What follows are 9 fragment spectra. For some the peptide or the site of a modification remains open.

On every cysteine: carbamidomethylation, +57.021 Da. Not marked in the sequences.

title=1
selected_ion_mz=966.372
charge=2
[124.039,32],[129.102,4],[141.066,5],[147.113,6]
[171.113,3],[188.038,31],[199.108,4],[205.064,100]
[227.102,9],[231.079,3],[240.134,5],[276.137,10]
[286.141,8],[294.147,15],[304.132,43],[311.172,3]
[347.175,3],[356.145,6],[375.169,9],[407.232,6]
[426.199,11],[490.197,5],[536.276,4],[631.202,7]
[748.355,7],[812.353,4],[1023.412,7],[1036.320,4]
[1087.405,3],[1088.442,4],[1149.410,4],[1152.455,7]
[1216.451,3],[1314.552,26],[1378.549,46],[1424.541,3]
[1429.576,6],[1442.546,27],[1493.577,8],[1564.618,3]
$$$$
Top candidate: GM[Oxidation]VADPEECDM[Dioxidation]EELMK
ID confidence: toss-up, 50%
Other possibilities: GM[Oxidation]VADPEECDMEELM[Dioxidation]K, toss-up, 40%
Explained peaks under the best match: y1-H2O at 129.10; b2-CH4SO at 141.07; y1 at 147.11; internal VA at 171.11; internal PE-CO at 199.11; b2 at 205.06; internal PE at 227.10; b3-CH4SO at 240.13; a3 at 276.14; internal VAD at 286.14; b3 at 304.13; b4-CH4SO at 311.17; a4 at 347.18; internal PEE at 356.15; b4 at 375.17; b5-CH4SO at 426.20; b5 at 490.20; internal PEECD at 631.20; y6 at 812.35; y8 at 1087.41; y9 at 1216.45; y11-H2O at 1424.54; y11 at 1442.55

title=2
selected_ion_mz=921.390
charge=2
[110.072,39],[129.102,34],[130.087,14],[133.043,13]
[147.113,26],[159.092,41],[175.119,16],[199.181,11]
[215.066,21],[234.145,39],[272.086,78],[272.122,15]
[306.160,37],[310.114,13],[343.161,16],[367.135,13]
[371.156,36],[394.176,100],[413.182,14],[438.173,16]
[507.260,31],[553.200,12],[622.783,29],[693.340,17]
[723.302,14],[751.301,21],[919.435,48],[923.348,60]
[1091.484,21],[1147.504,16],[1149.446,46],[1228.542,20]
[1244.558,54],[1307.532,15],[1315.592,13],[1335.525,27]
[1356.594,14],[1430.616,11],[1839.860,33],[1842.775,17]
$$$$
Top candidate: [Formyl]-GEGVDAGHGDPEWICSK
ID confidence: very likely, 85%
Other possibilities: something unlisted, long shot, 15%
Explained peaks: imm(H) at 110.07; y1-H2O at 129.10; y1-NH3 at 130.09; imm(C(cam)) at 133.04; y1 at 147.11; imm(W) at 159.09; b2 at 215.07; y2 at 234.15; b3 at 272.09; internal GVD at 272.12; internal HGD at 310.11; a4 at 343.16; internal GHGD at 367.14; b4 at 371.16; y3 at 394.18; internal PEW at 413.18; y4 at 507.26; y5 at 693.34; a8 at 723.30; b8 at 751.30; y7 at 919.44; b10 at 923.35; y9 at 1091.48; b12 at 1149.45; y10 at 1228.54; a13 at 1307.53; b13 at 1335.53; y12 at 1356.59

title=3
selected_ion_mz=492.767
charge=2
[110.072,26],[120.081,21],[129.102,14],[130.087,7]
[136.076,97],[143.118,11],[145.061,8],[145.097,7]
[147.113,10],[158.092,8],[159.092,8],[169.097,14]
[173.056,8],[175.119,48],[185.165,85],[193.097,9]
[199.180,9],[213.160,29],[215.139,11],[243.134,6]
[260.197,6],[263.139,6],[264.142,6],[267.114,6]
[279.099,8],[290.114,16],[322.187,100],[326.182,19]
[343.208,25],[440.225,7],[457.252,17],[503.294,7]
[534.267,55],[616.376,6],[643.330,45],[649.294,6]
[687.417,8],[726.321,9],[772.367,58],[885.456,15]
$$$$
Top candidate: VLEWNPAR
ID confidence: near certain, 99%
Other possibilities: n/a
Explained peaks: y1-NH3 at 158.09; imm(W) at 159.09; internal PA at 169.10; y1 at 175.12; a2 at 185.17; b2 at 213.16; internal LE-CO at 215.14; internal LE at 243.13; y3-NH3 at 326.18; y3 at 343.21; y4-NH3 at 440.23; y4 at 457.25; y5 at 643.33; y6 at 772.37; y7 at 885.46

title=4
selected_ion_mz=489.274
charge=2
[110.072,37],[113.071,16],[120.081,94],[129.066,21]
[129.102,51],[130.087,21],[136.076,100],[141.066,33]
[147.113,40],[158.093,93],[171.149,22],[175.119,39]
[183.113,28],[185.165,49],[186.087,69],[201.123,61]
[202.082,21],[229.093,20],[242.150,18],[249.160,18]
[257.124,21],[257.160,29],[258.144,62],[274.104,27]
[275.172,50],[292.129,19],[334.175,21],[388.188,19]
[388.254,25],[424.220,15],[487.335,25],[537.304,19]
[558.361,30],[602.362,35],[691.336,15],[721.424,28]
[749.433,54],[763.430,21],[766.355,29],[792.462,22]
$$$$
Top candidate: NAAYGLIQK
ID confidence: near certain, 99%
Other possibilities: n/a
Explained peaks: y1-H2O at 129.10; y1-NH3 at 130.09; imm(Y) at 136.08; y1 at 147.11; a2 at 158.09; b2 at 186.09; b3 at 257.12; y2-H2O at 257.16; y2-NH3 at 258.14; y2 at 275.17; internal AYG at 292.13; internal YGL at 334.18; y3 at 388.25; y5 at 558.36; y6 at 721.42; y7 at 792.46

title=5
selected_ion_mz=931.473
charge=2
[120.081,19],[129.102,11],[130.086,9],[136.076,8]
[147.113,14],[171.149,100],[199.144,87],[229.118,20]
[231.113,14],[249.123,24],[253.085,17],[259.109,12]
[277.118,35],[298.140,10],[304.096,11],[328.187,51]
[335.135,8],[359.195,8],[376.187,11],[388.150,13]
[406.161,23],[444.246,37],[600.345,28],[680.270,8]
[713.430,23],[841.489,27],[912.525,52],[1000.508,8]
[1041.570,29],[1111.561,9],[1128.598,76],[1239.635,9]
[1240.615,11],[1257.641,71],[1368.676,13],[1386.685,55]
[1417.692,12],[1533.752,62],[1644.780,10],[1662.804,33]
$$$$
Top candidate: VVEFEESEAQLRPAEK with an M+1 precursor
ID confidence: near certain, 99%
Other possibilities: n/a
Explained peaks: imm(F) at 120.08; y1-H2O at 129.10; y1-NH3 at 130.09; y1 at 147.11; a2 at 171.15; b2 at 199.14; internal VE at 229.12; internal EF-CO at 249.12; internal EF-H2O at 259.11; internal EF at 277.12; internal PAE at 298.14; b3 at 328.19; internal VEF at 376.19; internal EFE-H2O at 388.15; internal EFE at 406.16; y4 at 444.25; y5 at 600.35; y6 at 713.43; y7 at 841.49; y8 at 912.53; y9 at 1041.57; y10 at 1128.60; y11-H2O at 1239.64; y11-NH3 at 1240.62; y11 at 1257.64; y12-H2O at 1368.68; y12 at 1386.69; b12 at 1417.69; y13 at 1533.75; y14-H2O at 1644.78; y14 at 1662.80

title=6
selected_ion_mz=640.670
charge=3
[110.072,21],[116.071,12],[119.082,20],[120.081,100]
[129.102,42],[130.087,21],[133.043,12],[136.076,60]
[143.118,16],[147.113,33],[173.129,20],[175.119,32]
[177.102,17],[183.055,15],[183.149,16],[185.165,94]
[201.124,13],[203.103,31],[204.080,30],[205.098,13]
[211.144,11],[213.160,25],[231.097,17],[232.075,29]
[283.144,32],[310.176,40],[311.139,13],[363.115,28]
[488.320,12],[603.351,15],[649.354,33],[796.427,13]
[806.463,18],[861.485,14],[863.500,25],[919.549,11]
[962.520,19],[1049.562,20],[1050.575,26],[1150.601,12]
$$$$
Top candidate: LVFYEQTNKFPLEYK with an M+1 precursor
ID confidence: very likely, 90%
Other possibilities: n/a
Explained peaks: imm(F) at 120.08; y1-H2O at 129.10; y1-NH3 at 130.09; imm(Y) at 136.08; y1 at 147.11; internal PL-CO at 183.15; a2 at 185.17; internal PL at 211.14; b2 at 213.16; internal FY-CO at 283.14; y2 at 310.18; internal FY at 311.14; y5 at 649.35; y6 at 796.43

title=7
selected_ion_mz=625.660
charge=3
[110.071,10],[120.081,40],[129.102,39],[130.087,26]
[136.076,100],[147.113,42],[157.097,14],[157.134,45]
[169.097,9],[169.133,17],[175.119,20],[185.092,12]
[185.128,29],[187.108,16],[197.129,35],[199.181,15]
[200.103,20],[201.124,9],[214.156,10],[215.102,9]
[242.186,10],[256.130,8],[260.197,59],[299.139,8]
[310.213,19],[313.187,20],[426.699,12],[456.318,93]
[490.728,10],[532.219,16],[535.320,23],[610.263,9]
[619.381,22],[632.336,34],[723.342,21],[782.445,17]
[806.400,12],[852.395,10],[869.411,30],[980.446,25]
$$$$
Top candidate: IAQLICEQIYYPVLK and an aluminium ion in place of three protons (+23.958 Da), position not fixed by the fragments
ID confidence: very likely, 90%
Other possibilities: n/a
Explained peaks: y1-H2O at 129.10; y1-NH3 at 130.09; imm(Y) at 136.08; y1 at 147.11; a2 at 157.13; internal PV-CO at 169.13; b2 at 185.13; internal PV at 197.13; internal AQ at 200.10; y2-H2O at 242.19; y2 at 260.20; internal PVL at 310.21; b3 at 313.19; y4 at 456.32; y5 at 619.38; y6 at 782.45; b8 at 980.45

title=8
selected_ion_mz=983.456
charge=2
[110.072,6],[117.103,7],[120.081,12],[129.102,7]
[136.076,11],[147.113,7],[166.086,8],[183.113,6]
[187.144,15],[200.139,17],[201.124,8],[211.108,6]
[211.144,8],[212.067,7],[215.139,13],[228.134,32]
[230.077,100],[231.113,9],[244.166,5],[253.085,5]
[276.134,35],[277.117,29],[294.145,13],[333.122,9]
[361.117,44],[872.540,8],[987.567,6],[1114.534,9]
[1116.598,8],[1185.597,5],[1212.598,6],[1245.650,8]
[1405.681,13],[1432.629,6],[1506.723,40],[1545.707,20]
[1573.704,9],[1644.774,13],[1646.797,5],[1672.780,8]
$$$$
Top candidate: DNMVTCEEDRPLIVQF
ID confidence: near certain, 99%
Other possibilities: n/a
Explained peaks: imm(F) at 120.08; y1 at 166.09; internal VT-H2O at 183.11; internal VQ-CO at 200.14; internal VT at 201.12; internal PL at 211.14; b2-H2O at 212.07; internal VQ at 228.13; b2 at 230.08; y2-H2O at 276.13; y2-NH3 at 277.12; y2 at 294.15; a3 at 333.12; b3 at 361.12; y7 at 872.54; y8 at 987.57; y9 at 1116.60; y10 at 1245.65; y11 at 1405.68; y12 at 1506.72; a13 at 1545.71; b13 at 1573.70; a14 at 1644.77; b14 at 1672.78

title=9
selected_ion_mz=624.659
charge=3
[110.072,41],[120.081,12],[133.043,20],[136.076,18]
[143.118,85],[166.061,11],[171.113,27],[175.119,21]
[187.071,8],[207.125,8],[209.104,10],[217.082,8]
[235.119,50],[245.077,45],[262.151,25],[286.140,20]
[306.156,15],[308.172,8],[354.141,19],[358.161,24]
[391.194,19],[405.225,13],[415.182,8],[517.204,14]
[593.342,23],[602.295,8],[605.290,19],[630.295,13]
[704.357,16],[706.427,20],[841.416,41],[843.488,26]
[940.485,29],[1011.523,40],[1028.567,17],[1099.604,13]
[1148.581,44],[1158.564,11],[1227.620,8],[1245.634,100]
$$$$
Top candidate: no peptide assigned

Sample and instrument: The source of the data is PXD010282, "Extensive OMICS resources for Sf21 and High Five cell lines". Species in the dataset: Spodoptera frugiperda and Trichoplusia ni. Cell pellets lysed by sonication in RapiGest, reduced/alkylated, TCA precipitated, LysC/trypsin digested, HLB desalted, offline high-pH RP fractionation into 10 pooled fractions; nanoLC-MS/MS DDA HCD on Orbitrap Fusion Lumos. Proteins were proteolysed with trypsin. Charge deconvolution was applied to those fragments whose charge was readable.